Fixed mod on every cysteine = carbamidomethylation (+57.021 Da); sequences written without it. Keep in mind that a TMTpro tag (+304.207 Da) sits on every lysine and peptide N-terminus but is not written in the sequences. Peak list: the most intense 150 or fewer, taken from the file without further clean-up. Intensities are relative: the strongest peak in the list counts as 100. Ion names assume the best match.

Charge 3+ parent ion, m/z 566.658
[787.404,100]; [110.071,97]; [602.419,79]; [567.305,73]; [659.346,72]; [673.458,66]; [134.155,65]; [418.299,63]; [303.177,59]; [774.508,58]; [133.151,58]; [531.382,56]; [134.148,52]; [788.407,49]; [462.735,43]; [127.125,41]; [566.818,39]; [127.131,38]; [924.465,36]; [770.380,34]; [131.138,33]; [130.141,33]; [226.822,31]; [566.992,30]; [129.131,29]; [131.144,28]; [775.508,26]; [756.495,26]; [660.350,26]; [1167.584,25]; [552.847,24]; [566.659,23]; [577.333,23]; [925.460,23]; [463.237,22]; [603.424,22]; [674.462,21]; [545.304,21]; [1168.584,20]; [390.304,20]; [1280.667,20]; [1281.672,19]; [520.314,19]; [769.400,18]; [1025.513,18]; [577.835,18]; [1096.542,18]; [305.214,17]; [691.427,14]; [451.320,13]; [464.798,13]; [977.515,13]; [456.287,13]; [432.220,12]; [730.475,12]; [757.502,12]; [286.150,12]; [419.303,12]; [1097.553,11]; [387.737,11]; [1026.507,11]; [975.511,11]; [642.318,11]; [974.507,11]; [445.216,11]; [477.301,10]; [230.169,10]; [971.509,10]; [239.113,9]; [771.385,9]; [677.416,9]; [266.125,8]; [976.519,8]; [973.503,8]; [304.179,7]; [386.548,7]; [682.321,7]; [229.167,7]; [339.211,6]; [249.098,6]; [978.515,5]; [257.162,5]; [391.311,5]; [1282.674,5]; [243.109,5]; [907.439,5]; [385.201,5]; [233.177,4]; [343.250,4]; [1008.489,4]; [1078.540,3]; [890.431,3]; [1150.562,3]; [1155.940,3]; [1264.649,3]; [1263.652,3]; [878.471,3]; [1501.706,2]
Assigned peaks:
mz,ion
303.177,y2
432.220,y3
545.304,y4
659.346,y5
787.404,y6
924.465,y7
462.735,y7++
1025.513,y8
1096.542,y9
1167.584,y10
1280.667,y11
418.299,b1
531.382,b2
602.419,b3
673.458,b4
774.508,b5
456.287,b6++
520.314,b7++
577.333,b8++
286.150,y2-NH3
642.318,y5-NH3
769.400,y6-H2O
770.380,y6-NH3
385.201,y6-H2O++
907.439,y7-NH3
1008.489,y8-NH3
1078.540,y9-H2O
1150.562,y10-NH3
1263.652,y11-NH3
756.495,b5-H2O
390.304,a1
566.659,prec+++
239.113,TH internal
243.109,QN internal
266.125,HQ internal
110.071,immonium H
305.214,cleaved tag
127.125,tag reporter
127.131,tag reporter
129.131,tag reporter
130.141,tag reporter
131.138,tag reporter
131.144,tag reporter
133.151,tag reporter
134.148,tag reporter
134.155,tag reporter
304.179,y2 M+1
391.311,a1 M+1
419.303,b1 M+1
463.237,y7++ M+1
566.992,prec+++ M+1
577.835,b8++ M+1
603.424,b3 M+1
660.350,y5 M+1
674.462,b4 M+1
757.502,b5-H2O M+1
771.385,y6-NH3 M+1
775.508,b5 M+1
788.407,y6 M+1
1026.507,y8 M+1
1097.553,y9 M+1
1168.584,y10 M+1
1264.649,y11-NH3 M+1
1281.672,y11 M+1
1282.674,y11 M+2
Top hit: IIAATHQNLEQR
Match probability: 99%
Calculated monoisotopic mass: 1696.9545 Da

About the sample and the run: Proteolysis was carried out with trypsin. Run on Orbitrap Fusion Lumos.